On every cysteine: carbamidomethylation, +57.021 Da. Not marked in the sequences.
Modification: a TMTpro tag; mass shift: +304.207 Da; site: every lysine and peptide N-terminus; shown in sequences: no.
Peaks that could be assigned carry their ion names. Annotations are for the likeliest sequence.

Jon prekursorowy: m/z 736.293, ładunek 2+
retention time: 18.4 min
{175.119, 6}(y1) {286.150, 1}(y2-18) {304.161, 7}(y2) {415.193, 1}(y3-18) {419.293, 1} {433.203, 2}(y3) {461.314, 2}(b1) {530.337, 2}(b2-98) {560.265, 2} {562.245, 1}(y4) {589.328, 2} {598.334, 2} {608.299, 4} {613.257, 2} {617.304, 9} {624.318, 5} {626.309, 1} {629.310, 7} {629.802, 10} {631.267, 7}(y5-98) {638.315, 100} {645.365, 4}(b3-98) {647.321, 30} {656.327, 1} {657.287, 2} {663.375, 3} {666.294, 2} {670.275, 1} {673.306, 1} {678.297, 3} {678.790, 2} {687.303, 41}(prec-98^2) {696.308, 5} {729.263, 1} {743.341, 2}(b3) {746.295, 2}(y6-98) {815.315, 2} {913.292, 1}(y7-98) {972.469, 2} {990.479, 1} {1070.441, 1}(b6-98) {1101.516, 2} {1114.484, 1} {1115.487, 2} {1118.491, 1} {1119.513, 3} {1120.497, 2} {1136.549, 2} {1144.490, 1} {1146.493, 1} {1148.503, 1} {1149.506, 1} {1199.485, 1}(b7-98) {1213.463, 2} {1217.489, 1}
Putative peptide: RS(+79.97)DS(+79.97)EEER [near certain]
Modifications: phosphorylation on S2 and phosphorylation on S4
Chemical formula: C45[13C]7H89N15[15N]2O28P2
Monoisotopic mass: 1470.5714 Da
Explained intensity: 27%
Bonds covered: 6 of 7
Source protein: Splicing factor Cactin (CACTIN, Q8WUQ7)
Location: 56-63
Organism: Homo sapiens
Neutral mass: 1470.571 Da

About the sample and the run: Material from Homo sapiens was analysed. SDS lysis, reduction/alkylation, methanol/chloroform precipitation, Lys-C/trypsin digestion, Fe-NTA phosphopeptide enrichment, TMTpro 18plex labelling, high-pH reversed-phase fractionation into 24 fractions, LC-MS/MS on Orbitrap Ascend. Sample conditions: run type: fraction series; extract: Fe-NTA phosphopeptide enrichment; fraction: 5. Digestion enzyme: trypsin. Precursors were fragmented using HCD; instrument: Orbitrap Ascend.